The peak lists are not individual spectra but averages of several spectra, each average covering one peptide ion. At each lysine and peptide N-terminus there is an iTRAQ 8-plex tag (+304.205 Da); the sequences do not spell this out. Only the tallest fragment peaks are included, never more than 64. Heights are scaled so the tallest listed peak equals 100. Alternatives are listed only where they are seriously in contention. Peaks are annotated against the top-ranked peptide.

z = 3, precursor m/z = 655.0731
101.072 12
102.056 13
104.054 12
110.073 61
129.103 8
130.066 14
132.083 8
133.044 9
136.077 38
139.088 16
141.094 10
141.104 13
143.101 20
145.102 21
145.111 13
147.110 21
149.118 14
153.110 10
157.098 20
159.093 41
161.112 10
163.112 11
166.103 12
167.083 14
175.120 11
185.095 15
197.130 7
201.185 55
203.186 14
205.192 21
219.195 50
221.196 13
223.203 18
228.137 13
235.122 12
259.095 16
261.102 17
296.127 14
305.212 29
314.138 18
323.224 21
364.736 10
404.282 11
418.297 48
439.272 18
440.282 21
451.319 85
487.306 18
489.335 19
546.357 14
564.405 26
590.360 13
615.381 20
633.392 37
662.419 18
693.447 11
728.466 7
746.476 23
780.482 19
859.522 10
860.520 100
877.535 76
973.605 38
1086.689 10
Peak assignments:
102.056,immonium E
157.098,internal-PS-CO
167.083,internal-PS-H2O
185.095,internal-PS
228.137,internal-IN
296.127,internal-PSE-H2O
305.212,whole tag
314.138,internal-PSE
418.297,b1
439.272,y5²⁺
451.319,y1
489.335,b2
546.357,b3
564.405,y2
615.381,b4-H2O
633.392,b4
693.447,y3
728.466,b5-H2O
746.476,b5
780.482,y4
859.522,y5-H2O
860.520,b6
877.535,y5
973.605,b7
1086.689,b8
Candidate: IAGSINLLPSEIK, 0.99
Modifications: only the fixed ones
Formula: C75[13C]14H155N21[15N]2O25
Calculated monoisotopic mass: 1962.1975 Da
Matched intensity: 49%
Species: Escherichia coli
Order not shown by the fragments: none

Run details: The biological source of the sample is Escherichia coli. Fragmentation technique: HCD.